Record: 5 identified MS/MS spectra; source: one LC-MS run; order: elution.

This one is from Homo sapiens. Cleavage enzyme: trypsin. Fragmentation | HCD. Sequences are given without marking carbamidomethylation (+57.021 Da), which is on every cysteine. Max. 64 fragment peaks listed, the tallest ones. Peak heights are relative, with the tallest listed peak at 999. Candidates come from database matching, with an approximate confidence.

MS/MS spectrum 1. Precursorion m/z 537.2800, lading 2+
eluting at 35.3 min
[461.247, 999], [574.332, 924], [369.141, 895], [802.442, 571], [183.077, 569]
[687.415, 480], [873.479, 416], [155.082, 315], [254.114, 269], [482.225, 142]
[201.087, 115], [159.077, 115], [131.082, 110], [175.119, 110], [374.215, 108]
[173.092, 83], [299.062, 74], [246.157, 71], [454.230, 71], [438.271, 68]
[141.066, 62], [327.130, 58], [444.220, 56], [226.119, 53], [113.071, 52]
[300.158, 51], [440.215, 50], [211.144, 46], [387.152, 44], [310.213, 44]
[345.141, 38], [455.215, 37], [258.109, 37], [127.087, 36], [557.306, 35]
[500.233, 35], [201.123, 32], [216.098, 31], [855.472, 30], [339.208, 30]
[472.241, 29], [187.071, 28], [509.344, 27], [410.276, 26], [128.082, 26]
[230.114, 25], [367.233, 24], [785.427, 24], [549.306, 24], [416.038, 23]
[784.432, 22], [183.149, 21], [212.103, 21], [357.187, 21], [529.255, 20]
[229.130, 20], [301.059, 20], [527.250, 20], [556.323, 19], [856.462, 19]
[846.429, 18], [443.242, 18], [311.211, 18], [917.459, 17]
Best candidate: (+42.01)-SAADLISQAR 90%
Ion assignments:
159.077: int AD-CO
173.092: a2
175.119: y1
183.077: b2-H2O
187.071: int AD
201.087: b2
201.123: int IS
216.098: int SQ
229.130: y2-NH3
246.157: y2
254.114: b3-H2O
258.109: int AAD
300.158: int ADL
357.187: y3-NH3
369.141: b4-H2O
374.215: y3
387.152: b4
444.220: y4-NH3
461.247: y4
472.241: a5
482.225: b5-H2O
500.233: b5
556.323: y5-H2O
557.306: y5-NH3
574.332: y5
687.415: y6
784.432: y7-H2O
802.442: y7
855.472: y8-H2O
873.479: y8

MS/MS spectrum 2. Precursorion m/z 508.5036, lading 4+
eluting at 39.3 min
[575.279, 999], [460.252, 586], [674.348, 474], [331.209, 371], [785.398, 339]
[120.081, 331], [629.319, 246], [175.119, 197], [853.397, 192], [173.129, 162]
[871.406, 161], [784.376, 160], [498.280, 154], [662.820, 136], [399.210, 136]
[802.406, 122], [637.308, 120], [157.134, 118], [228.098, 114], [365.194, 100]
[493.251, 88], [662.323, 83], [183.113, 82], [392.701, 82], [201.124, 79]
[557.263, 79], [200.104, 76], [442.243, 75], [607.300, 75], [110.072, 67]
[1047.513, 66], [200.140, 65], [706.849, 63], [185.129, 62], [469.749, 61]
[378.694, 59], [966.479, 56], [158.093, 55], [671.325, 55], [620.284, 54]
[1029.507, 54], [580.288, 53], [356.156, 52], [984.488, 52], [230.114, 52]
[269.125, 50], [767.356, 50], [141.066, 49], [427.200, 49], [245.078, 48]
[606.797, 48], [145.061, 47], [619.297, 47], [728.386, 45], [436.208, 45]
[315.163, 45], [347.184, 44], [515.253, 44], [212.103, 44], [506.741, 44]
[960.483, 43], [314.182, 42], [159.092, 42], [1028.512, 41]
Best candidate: NLHQSGFSLSGTQVDEGVR 99%
Ion assignments:
110.072: immonium H
120.081: immonium F
145.061: int SG
158.093: y1-NH3
173.129: int SL-CO
175.119: y1
183.113: int SL-H2O
200.140: a2
201.124: int SL
212.103: int TQ-H2O
230.114: int TQ
245.078: int DE
314.182: y3-NH3
331.209: y3
347.184: b3-H2O
365.194: b3
392.701: y7-H2O++
427.200: b8-H2O++
436.208: b8++
442.243: y4-H2O
460.252: y4
493.251: b4
515.253: y10-H2O++
557.263: y5-H2O
575.279: y5
580.288: b5
619.297: b6-H2O
620.284: b6-NH3
637.308: b6
674.348: y6
784.376: b7
802.406: y7
853.397: b8-H2O
871.406: b8
960.483: y9
966.479: b9-H2O
984.488: b9
1029.507: y10-H2O
1047.513: y10

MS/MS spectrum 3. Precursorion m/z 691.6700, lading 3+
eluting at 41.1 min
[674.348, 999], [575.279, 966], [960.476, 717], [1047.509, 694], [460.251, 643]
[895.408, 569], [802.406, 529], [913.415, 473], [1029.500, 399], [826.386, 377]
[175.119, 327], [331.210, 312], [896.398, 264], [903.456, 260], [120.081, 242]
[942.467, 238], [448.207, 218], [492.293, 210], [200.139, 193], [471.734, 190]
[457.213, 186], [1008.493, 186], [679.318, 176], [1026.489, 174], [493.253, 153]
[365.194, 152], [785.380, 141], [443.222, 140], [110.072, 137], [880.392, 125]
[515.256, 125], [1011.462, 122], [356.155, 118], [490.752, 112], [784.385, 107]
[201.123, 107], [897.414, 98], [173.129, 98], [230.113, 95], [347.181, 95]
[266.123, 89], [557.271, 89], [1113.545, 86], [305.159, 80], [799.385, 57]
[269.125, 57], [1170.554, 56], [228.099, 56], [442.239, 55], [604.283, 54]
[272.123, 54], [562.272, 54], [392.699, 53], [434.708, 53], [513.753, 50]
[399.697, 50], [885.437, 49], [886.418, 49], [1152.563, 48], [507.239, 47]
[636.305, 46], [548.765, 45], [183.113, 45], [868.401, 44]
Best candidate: (+42.01)-NLHQSGFSLSGTQVDEGVR 99%
Ion assignments:
110.072: immonium H
120.081: immonium F
173.129: int SL-CO
175.119: y1
183.113: int SL-H2O
201.123: int SL
230.113: int TQ
266.123: int HQ
331.210: y3
392.699: y7-H2O++
442.239: y4-H2O
443.222: y4-NH3
448.207: b8-H2O++
457.213: b8++
460.251: y4
471.734: y9-H2O++
513.753: b9++
515.256: y10-H2O++
557.271: b10++
575.279: y5
604.283: b5-H2O
636.305: b12++
674.348: y6
679.318: b6
785.380: y7-NH3
802.406: y7
826.386: b7
885.437: y8-H2O
895.408: b8-H2O
896.398: b8-NH3
903.456: y8
913.415: b8
942.467: y9-H2O
960.476: y9
1008.493: b9-H2O
1029.500: y10-H2O
1047.509: y10
1170.554: b11

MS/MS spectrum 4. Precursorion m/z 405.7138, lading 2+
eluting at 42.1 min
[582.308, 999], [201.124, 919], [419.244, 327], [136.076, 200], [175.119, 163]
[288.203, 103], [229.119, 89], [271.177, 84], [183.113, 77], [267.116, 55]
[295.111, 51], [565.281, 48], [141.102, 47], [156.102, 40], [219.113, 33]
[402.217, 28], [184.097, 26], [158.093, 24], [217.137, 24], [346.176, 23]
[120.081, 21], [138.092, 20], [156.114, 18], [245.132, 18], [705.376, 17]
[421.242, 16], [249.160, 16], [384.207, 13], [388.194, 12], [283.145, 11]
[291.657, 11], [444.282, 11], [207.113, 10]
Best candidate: DLYMLR 95%
Ion assignments:
136.076: immonium Y
158.093: y1-NH3
175.119: y1
201.124: a2
217.137: int ML-CO
229.119: b2
245.132: int ML
267.116: int YM-CO
271.177: y2-NH3
283.145: y4-NH3++
288.203: y2
291.657: y4++
295.111: int YM
402.217: y3-NH3
419.244: y3
565.281: y4-NH3
582.308: y4

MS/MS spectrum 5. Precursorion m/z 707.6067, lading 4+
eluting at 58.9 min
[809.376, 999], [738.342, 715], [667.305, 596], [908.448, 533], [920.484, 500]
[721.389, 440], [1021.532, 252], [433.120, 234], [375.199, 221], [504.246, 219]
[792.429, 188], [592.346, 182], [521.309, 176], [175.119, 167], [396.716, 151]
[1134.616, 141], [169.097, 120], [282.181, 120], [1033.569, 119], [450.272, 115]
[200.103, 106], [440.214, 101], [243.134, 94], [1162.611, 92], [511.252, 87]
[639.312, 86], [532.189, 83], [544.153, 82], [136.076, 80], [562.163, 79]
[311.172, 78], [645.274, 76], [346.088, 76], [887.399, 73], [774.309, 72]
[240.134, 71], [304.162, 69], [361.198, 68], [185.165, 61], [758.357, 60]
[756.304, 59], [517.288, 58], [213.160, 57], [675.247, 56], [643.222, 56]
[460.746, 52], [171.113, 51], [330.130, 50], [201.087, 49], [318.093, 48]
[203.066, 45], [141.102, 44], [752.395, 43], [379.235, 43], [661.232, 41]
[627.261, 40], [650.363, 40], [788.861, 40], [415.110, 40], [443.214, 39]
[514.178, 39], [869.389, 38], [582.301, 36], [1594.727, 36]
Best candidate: APLPAAAEAQLESDDDVLLVAAYEAER 98%
Ion assignments:
136.076: immonium Y
141.102: a2
169.097: b2
171.113: int VA
175.119: y1
185.165: int VL-CO
200.103: int AQ
201.087: int AE
203.066: int SD
213.160: int VL
240.134: int PAA
243.134: int LE
282.181: b3
304.162: y2
311.172: int PAAA
318.093: int SDD
330.130: int DDV
346.088: int DDD
375.199: y3
379.235: b4
433.120: int SDDD
440.214: int PAAAE
443.214: int DDVL
450.272: b5
504.246: y4
511.252: int PAAAEA
521.309: b6
592.346: b7
667.305: y5
721.389: b8
738.342: y6
792.429: b9
809.376: y7
908.448: y8
920.484: b10
1021.532: y9
1033.569: b11
1134.616: y10
1162.611: b12
1594.727: b16